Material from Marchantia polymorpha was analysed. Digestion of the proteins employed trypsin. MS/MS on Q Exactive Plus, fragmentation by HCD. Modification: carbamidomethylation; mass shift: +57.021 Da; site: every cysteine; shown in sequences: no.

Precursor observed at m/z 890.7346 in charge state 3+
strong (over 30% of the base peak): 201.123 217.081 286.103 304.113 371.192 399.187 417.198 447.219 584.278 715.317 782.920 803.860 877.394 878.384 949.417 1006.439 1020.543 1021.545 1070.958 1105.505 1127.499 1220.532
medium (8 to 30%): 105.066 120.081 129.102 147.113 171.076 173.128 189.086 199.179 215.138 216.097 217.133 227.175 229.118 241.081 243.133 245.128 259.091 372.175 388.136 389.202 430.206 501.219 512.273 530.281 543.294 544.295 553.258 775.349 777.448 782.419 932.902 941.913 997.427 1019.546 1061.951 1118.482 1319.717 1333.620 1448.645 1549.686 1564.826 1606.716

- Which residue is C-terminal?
  K (lysine).

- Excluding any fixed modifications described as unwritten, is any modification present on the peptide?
  No modifications to list.

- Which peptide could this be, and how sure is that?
  TDSILEEEFGTDLDGVAYMHGQDK - 99%

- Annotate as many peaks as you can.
  m/z 120.081: immonium F
m/z 129.102: y1-18
m/z 147.113: y1
m/z 173.128: internal-SI-28
m/z 189.086: a2
m/z 199.179: internal-IL-28
m/z 201.123: internal-SI
m/z 215.138: internal-LE-28
m/z 217.081: b2
m/z 227.175: internal-IL
m/z 229.118: internal-DL
m/z 241.081: internal-EE-18
m/z 243.133: internal-LE
m/z 259.091: internal-EE
m/z 286.103: b3-18
m/z 304.113: b3
m/z 372.175: internal-LEE
m/z 388.136: internal-EEE
m/z 389.202: a4
m/z 399.187: b4-18
m/z 417.198: b4
m/z 447.219: y4
m/z 501.219: internal-LEEE
m/z 512.273: b5-18
m/z 530.281: b5
m/z 553.258: y10^2
m/z 584.278: y5
m/z 715.317: y6
m/z 775.349: y14^2
m/z 803.860: y15^2
m/z 877.394: y16^2
m/z 878.384: y7
m/z 932.902: y17-18^2
m/z 941.913: y17^2
m/z 949.417: y8
m/z 997.427: y18-18^2
m/z 1006.439: y18^2
m/z 1061.951: y19-18^2
m/z 1070.958: y19^2
m/z 1105.505: y10
m/z 1127.499: y20^2
m/z 1220.532: y11
m/z 1333.620: y12
m/z 1448.645: y13
m/z 1549.686: y14
m/z 1606.716: y15

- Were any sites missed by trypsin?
  Zero.

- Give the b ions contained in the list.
  b2, b3, b4 and b5.